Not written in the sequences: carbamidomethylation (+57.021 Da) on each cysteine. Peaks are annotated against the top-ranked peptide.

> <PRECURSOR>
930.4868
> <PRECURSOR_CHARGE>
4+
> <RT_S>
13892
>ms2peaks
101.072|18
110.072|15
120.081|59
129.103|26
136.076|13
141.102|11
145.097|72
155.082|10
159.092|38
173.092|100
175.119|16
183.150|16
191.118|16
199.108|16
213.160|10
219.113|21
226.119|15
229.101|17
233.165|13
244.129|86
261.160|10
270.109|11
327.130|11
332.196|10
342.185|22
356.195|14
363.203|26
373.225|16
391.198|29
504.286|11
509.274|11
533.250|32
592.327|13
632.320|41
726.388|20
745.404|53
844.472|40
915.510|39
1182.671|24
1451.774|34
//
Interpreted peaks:
imm(Q): 101.072
imm(H): 110.072
imm(F): 120.081
a2: 145.097
b2-H2O: 155.082
imm(W): 159.092
b2: 173.092
y1: 175.119
internal-AF-CO: 191.118
internal-PT: 199.108
internal-VI: 213.160
internal-AF: 219.113
b3-H2O: 226.119
internal-PM: 229.101
internal-FI-CO: 233.165
b3: 244.129
internal-FI: 261.160
internal-PGD: 270.109
internal-PGDG: 327.130
internal-AFI: 332.196
internal-PML: 342.185
y3-NH3: 356.195
a4: 363.203
b4: 391.198
b5: 504.286
y4: 533.250
internal-PMLIH: 592.327
y5: 632.320
y14^2: 726.388
y6: 745.404
y7: 844.472
y8: 915.510
y11: 1182.671
y14: 1451.774
ID: TAAFIWPMLIHIMDQKELEPGDGPIAVIVCPTR
Match confidence: 90%
Elemental formula: C169H268N42O46S3; Calculated mass: 3717.9085 Da; Precursor error: +2.6 ppm; Intensity explained: 91%; Protein match: ATP-dependent RNA helicase DDX42 (DDX42, Q86XP3); Protein positions: 304-336; Measured neutral mass: 3717.918 Da

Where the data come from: The analysed material came from Homo sapiens. Recorded for this sample: material: peripheral blood mononuclear cells; treatment: inflammatory stimulation; extract: nuclear proteins; method: Q Exactive LC-MS/MS. Proteolytic enzyme: trypsin. Fragmentation was carried out by HCD.